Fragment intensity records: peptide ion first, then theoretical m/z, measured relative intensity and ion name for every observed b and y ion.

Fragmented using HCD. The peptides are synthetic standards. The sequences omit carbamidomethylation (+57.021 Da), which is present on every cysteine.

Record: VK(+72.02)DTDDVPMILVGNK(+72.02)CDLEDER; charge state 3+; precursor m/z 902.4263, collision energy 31
845.389   999 b7
471.724   644 b8²⁺
304.162   606 y2
1073.482   504 b9
175.119   374 y1
776.342   309 y6
1307.553   281 y10
548.231   237 y4
419.188   231 y3
316.150   192 b5²⁺
593.787   186 b10²⁺
300.192   167 b2
537.245   145 b9²⁺
1186.566   114 b10
746.320   110 b6
661.315   105 y5
415.219   77 b3
654.280   57 y10²⁺
650.329   34 b11²⁺
423.198   33 b7²⁺
516.266   32 b4
1146.030   23 y19²⁺
703.814   20 y11²⁺
1398.719   9 b12
785.395   6 b14²⁺

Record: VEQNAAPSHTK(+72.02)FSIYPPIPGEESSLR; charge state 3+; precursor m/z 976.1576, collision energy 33
1181.616   999 y11
591.310   758 y5
591.312   758 y11²⁺
874.427   554 y8
1084.563   376 y10
1344.679   145 y12
437.717   140 y8²⁺
175.119   86 y1
1745.849   73 b15
229.118   70 b2
777.374   55 y7
613.294   55 b6
1582.786   53 b14
462.267   52 y4
357.177   51 b3
542.257   50 b5
1376.677   49 b25²⁺
1235.601   45 b11
970.481   45 b17²⁺
934.438   44 b9
987.511   42 y9
1469.702   32 b13
389.190   32 y7²⁺
691.839   30 b12²⁺
471.220   26 b4
1382.670   25 b12
618.304   24 b11²⁺
1544.796   21 y14
720.352   20 y6
494.259   18 y9²⁺
1035.485   16 b10

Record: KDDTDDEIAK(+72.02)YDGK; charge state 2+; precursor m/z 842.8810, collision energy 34
482.225   999 y4
204.134   871 y2
753.378   591 y6
682.341   558 y5
319.161   449 y3
147.113   352 y1
1003.421   336 b9
690.258   296 b6
1203.538   280 b10
244.129   258 b2
932.384   237 b8
995.504   235 y8
819.300   232 b7
1556.660   229 y13
1110.531   223 y9
575.231   209 b5
1481.628   190 b12
359.156   188 b3
1326.606   177 y11
866.462   172 y7
1225.558   127 y10
1441.633   125 y12

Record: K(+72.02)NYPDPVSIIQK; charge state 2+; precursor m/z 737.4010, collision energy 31
315.166   999 b2
147.113   502 y1
478.230   484 b3
664.348   429 b11²⁺
784.493   306 y7
996.572   293 y9
388.255   183 y3
588.372   179 y5
1159.636   161 y10
899.520   126 y8
275.171   119 y2
1273.679   61 y11
690.309   49 b5
501.340   41 y4
498.790   37 y9²⁺
580.322   35 y10²⁺
687.440   30 y6
1327.689   25 b11
450.263   16 y8²⁺
392.750   15 y7²⁺